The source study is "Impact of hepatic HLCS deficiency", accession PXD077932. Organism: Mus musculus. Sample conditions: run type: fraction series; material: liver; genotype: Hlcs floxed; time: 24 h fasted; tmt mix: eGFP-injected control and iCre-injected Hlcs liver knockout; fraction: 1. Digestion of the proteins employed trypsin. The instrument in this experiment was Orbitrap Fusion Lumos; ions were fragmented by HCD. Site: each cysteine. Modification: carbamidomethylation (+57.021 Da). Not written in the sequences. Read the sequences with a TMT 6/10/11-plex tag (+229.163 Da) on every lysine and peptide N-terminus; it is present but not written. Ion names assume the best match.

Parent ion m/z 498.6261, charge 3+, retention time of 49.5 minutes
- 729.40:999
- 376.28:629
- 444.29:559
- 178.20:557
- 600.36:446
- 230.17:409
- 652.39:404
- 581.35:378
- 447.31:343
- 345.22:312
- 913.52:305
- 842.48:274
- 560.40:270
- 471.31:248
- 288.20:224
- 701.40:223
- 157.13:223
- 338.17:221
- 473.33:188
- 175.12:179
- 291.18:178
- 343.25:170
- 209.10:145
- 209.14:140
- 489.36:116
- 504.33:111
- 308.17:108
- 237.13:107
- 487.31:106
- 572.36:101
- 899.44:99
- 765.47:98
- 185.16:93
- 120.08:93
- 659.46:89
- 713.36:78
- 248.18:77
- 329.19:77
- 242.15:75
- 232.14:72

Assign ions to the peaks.
175.12 = y_1, 232.14 = y_2, 345.22 = y_3, 444.29 = y_4, 581.35 = y_5, 291.18 = y_5^2, 652.39 = y_6, 765.47 = y_7, 343.25 = b_1, 471.31 = b_2, 600.36 = b_3, 729.40 = b_4, 842.48 = b_5, 913.52 = b_6, 572.36 = a_3, 701.40 = a_4, 209.10 = int AH, 209.14 = int HV-CO, 237.13 = int HV, 308.17 = int AHV, 230.17 = cleaved tag

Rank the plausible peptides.
IQEEIAHVIGR
Certainty: firm

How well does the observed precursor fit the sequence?
Calculation gives m/z 498.6261, hence an error of 0.0 ppm.

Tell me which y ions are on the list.
y1, y2, y3, y4, y5, y6 and y7.

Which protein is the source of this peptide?
Cytochrome P450 2C70 (Cyp2c70, Q91W64), residues 322 to 332.

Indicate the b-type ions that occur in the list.
b1, b2, b3, b4, b5 and b6.